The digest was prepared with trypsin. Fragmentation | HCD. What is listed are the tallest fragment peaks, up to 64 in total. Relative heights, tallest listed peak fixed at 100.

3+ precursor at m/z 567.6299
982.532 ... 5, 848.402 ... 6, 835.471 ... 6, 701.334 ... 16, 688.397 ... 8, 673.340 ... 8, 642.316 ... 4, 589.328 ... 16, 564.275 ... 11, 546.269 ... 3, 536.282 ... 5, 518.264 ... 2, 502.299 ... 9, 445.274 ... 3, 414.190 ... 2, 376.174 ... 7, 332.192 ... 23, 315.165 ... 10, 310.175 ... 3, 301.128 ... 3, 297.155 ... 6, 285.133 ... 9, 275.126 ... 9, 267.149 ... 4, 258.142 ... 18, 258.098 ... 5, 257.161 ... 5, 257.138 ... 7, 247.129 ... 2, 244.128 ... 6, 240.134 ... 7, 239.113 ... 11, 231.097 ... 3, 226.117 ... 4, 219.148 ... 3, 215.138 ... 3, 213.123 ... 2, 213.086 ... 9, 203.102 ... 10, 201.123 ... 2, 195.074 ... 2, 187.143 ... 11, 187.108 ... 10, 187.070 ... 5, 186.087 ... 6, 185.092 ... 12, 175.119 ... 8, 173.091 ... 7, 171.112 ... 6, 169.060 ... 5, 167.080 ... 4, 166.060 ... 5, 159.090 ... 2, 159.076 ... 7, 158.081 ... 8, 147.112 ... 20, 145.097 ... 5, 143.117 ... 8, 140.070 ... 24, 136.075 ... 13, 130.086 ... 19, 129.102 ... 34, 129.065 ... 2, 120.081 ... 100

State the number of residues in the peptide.
Residue count: 15.

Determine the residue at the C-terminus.
Lysine, symbol K.

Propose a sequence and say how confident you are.
  ETITHHFFVSGIGQK, probability 99%

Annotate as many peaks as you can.
imm(F)	120.08
y1-H2O	129.10
y1-NH3	130.09
int. GI-CO	143.12
y1	147.11
int. GI	171.11
int. GQ	186.09
int. VS	187.11
int. TI-CO	187.14
a2	203.10
b2-H2O	213.09
int. TI	215.14
int. VSG-H2O	226.12
b2	231.10
int. TH	239.11
int. VSG	244.13
int. HH-CO	247.13
int. HF-CO	257.14
y2-H2O	257.16
y2-NH3	258.14
int. HH	275.13
int. HF	285.13
y3-NH3	315.17
y3	332.19
int. THH	376.17
y4	445.27
y5	502.30
b5-H2O	564.28
y6	589.33
y7	688.40
b6-H2O	701.33
y8	835.47
b7-H2O	848.40
y9	982.53